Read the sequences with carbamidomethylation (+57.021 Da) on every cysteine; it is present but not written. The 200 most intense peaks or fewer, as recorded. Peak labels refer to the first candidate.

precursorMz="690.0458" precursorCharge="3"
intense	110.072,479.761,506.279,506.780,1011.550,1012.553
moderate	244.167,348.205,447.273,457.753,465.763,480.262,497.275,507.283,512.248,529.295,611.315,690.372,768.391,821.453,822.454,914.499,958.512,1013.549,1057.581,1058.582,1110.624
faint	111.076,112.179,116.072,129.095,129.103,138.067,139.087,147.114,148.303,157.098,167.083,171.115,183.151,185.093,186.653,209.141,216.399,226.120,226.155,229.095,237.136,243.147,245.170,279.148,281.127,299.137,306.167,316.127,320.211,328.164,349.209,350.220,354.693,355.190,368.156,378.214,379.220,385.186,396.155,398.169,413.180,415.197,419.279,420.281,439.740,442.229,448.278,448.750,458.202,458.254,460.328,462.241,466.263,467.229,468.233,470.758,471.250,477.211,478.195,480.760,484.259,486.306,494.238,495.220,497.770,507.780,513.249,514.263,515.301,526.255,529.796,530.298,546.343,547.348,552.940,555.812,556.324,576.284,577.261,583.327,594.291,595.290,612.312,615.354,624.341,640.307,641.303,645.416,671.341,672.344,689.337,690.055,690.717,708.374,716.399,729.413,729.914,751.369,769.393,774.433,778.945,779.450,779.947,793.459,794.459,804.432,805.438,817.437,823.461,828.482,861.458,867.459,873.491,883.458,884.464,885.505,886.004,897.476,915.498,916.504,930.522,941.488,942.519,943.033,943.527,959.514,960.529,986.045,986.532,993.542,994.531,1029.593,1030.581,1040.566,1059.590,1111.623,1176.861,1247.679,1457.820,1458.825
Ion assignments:
147.11 y1 +K
244.17 y2 +P
486.31 y4 +NK
615.35 y5 +E
716.40 y6 +T
817.44 y7 +T
914.50 y8 +P
457.75 y8(2+)
1011.55 y9 +P
506.28 y9(2+)
1110.62 y10 +V
555.81 y10(2+)
1247.68 y11 +H
624.34 y11(2+)
1457.82 y13 +PI
729.41 y13(2+)
778.95 y14(2+) +V
828.48 y15(2+) +V
885.51 y16(2+) +N
942.52 y17(2+) +N
986.05 y18(2+) +S
185.09 b2 +PS
299.14 b3 +N
413.18 b4 +N
512.25 b5 +V
611.32 b6 +V
708.37 b7 +P
821.45 b8 +I
958.51 b9 +H
479.76 b9(2+)
1057.58 b10 +V
529.30 b10(2+)
129.10 y1-H2O
226.16 y2-H2O
897.48 y8-NH3
448.75 y8-H2O(2+)
993.54 y9-H2O
994.53 y9-NH3
497.28 y9-H2O(2+)
497.77 y9-NH3(2+)
167.08 b2-H2O
281.13 b3-H2O
396.16 b4-NH3
494.24 b5-H2O
495.22 b5-NH3
594.29 b6-NH3
804.43 b8-NH3
941.49 b9-NH3
470.76 b9-H2O(2+)
471.25 b9-NH3(2+)
1040.57 b10-NH3
157.10 a2
385.19 a4
793.46 a8
930.52 a9
1029.59 a10
209.14 internal-HV-CO
229.10 internal-NN
237.14 internal-HV
243.15 internal-NK
316.13 internal-SNN
328.16 internal-NNV
348.21 internal-PIH
350.22 internal-IHV
415.20 internal-SNNV
447.27 internal-VPIH
526.26 internal-PPTTE
671.34 internal-PTTENK
110.07 imm H
111.08 imm H M+1
245.17 y2 M+1
349.21 internal-PIH M+1
448.28 internal-VPIH M+1
458.25 y8(2+) M+1
480.26 b9(2+) M+1
480.76 b9(2+) M+2
506.78 y9(2+) M+1
507.28 y9(2+) M+2
507.78 y9(2+) M+3
513.25 b5 M+1
529.80 b10(2+) M+1
530.30 b10(2+) M+2
595.29 b6-NH3 M+1
672.34 internal-PTTENK M+1
729.91 y13(2+) M+1
779.45 y14(2+) M+1
779.95 y14(2+) M+2
794.46 a8 M+1
805.44 b8-NH3 M+1
822.45 b8 M+1
823.46 b8 M+2
886.00 y16(2+) M+1
915.50 y8 M+1
916.50 y8 M+2
959.51 b9 M+1
1012.55 y9 M+1
1013.55 y9 M+2
1058.58 b10 M+1
1059.59 b10 M+2
1111.62 y10 M+1
1458.83 y13 M+1
Shortlist:
- PSNNVVPIHVPPTTENKPK | 0.99
Mods: none; Molecular formula: C92H150N26O28; Error: +2.1 ppm; Matched intensity: 85%; Backbone bonds with an ion: 17 of 18; Protein: Ras-related protein Rab-11A (RAB11A, P62491); Residues: 191-209; Precursor neutral mass: 2067.116 Da; Order not shown by the fragments: N16-K17

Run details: Taxonomy: Homo sapiens. Fragmentation | HCD.